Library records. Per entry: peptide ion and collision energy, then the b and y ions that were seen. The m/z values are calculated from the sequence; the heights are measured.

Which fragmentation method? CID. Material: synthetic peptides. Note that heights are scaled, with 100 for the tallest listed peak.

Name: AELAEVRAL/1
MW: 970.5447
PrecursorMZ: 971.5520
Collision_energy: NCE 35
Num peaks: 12
314.171 4 b3
359.240 3 y3
385.208 4 b4
458.309 49 y4
514.251 6 b5
587.351 2 y5
613.319 5 b6
658.388 7 y6
769.420 43 b7
771.472 100 y7
840.457 16 b8
900.515 1 y8

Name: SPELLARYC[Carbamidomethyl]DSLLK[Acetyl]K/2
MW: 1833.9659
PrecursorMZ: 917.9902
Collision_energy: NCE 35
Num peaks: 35
314.135 2 b3
317.218 17 y2
427.219 2 b4
430.302 8 y3
540.303 2 b5
543.386 4 y4
545.771 2 b9^2
603.285 2 b10^2
611.340 1 b6
612.824 3 y9^2
630.419 55 y5
646.801 5 b11^2
648.342 1 y10^2
703.343 4 b12^2
704.884 2 y11^2
745.445 6 y6
759.885 2 b13^2
761.427 15 y12^2
767.441 13 b7
825.948 7 y13^2
844.937 10 b14^2
874.474 12 y14^2
905.476 5 y7
930.504 3 b8
1068.539 7 y8
1090.535 6 b9
1205.562 100 b10
1224.641 5 y9
1292.594 8 b11
1295.678 6 y10
1405.678 24 b12
1408.762 3 y11
1518.762 49 b13
1521.846 1 y12
1688.868 13 b14

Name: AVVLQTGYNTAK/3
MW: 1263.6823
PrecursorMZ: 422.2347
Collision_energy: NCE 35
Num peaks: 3
171.113 67 b2
511.324 33 b5
547.796 100 y10^2

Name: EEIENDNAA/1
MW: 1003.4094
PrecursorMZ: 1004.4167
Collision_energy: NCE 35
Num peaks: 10
372.177 1 b3
501.219 1 b4
504.205 8 y5
615.262 7 b5
633.247 16 y6
730.289 17 b6
746.332 22 y7
844.332 19 b7
875.374 2 y8
915.369 100 b8

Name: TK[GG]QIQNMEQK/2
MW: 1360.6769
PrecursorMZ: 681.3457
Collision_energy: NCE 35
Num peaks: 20
275.171 10 y2
344.193 27 b2
404.214 11 y3
414.222 2 b6^2
472.251 19 b3
479.742 5 b7^2
535.254 16 y4
544.264 4 b8^2
585.336 50 b4
608.293 16 b9^2
630.822 13 y9^2
649.297 55 y5
713.394 19 b5
777.356 29 y6
827.437 8 b6
890.440 48 y7
958.477 22 b7
1018.499 100 y8
1087.520 10 b8
1215.579 14 b9

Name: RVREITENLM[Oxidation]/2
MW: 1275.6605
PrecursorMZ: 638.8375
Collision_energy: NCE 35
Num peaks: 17
279.137 8 y2
378.230 5 b6^2
393.180 11 y3
412.278 35 b3
442.751 92 b7^2
499.773 62 b8^2
511.253 16 y8^2
541.320 14 b4
556.315 100 b9^2
623.271 11 y5
654.405 3 b5
736.355 14 y6
865.397 5 y7
884.495 8 b7
998.538 5 b8
1111.622 5 b9
1120.567 5 y9

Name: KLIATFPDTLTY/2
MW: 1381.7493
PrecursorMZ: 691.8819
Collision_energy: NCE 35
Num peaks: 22
283.129 22 y2
355.270 5 b3
396.213 2 y3
426.307 8 b4
443.755 1 b8^2
494.279 2 b9^2
497.261 2 y4
527.355 29 b5
550.821 9 b10^2
601.345 100 b11^2
612.288 2 y5
674.424 85 b6
709.340 38 y6
771.476 1 b7
856.409 26 y7
886.503 3 b8
957.456 7 y8
987.551 6 b9
1028.494 8 y9
1100.635 44 b10
1141.578 1 y10
1201.683 12 b11

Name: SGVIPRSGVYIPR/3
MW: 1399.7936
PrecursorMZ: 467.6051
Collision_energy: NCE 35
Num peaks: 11
244.129 15 b3
272.172 1 y2
357.213 10 b4
427.248 4 b9^2
508.780 1 b10^2
522.801 100 y9^2
548.319 4 y4
579.343 68 y10^2
610.367 3 b6
628.877 9 y11^2
657.388 3 y12^2

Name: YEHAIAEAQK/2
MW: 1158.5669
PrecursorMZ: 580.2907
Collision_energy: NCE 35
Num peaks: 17
293.113 2 b2
346.208 7 y3
365.708 3 y7^2
430.172 14 b3
434.238 100 y8^2
475.251 5 y4
498.759 4 y9^2
501.209 12 b4
546.288 20 y5
614.293 10 b5
659.372 26 y6
685.330 5 b6
730.409 29 y7
814.373 8 b7
867.468 13 y8
885.410 4 b8
1013.469 5 b9

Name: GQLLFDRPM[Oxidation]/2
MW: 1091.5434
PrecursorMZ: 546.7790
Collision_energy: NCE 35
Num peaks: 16
186.087 19 b2
263.106 14 y2
299.171 36 b3
397.697 3 y6^2
412.255 34 b4
419.207 11 y3
454.239 11 y7^2
464.256 3 b8^2
518.268 5 y8^2
534.234 34 y4
559.324 14 b5
674.351 6 b6
681.302 100 y5
794.387 54 y6
830.452 21 b7
907.471 28 y7